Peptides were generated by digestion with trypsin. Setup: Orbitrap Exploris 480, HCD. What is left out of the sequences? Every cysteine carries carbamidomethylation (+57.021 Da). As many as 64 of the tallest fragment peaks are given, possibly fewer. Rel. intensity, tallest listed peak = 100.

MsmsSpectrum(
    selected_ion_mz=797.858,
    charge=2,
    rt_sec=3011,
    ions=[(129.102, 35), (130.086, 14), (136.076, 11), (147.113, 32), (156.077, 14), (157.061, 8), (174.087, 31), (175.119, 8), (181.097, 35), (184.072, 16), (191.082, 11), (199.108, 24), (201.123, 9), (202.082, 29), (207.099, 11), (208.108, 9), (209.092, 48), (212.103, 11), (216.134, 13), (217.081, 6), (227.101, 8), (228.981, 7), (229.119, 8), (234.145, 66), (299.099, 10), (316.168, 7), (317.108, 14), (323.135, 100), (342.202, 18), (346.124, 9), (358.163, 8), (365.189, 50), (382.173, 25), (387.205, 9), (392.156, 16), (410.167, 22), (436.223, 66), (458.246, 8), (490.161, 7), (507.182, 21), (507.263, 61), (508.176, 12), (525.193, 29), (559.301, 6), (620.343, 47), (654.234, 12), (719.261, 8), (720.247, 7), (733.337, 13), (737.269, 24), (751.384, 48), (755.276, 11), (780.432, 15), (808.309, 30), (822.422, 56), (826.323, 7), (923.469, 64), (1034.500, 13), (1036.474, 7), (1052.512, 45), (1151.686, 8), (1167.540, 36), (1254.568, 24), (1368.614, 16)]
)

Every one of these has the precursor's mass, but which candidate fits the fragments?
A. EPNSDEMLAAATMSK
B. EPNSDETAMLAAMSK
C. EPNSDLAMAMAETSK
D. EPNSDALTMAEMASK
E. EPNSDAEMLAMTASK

Option B.

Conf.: very high, 99%
Fragment annotation:
b3-18 323.14
y4 436.22
y2 234.15
y9 923.47
y5 507.26
y8 822.42
y3 365.19
b2-18 209.09
y7 751.38
y6 620.34
y10 1052.51
y11 1167.54
y1-18 129.10
y1 147.11
internal NS-28 174.09
b5-18 525.19
internal NS 202.08
a2 199.11
y12 1254.57
b4-18 410.17
y13 1368.61
internal NS-18 184.07
y1-17 130.09
internal NSD 317.11
y2-18 216.13
y10-18 1034.50
y14(2+) 733.34
b6-18 654.23
internal PN 212.10
internal NSD-18 299.10
internal AMLA 387.21
internal DET 346.12
b2 227.10
b8-18 826.32
internal AML 316.17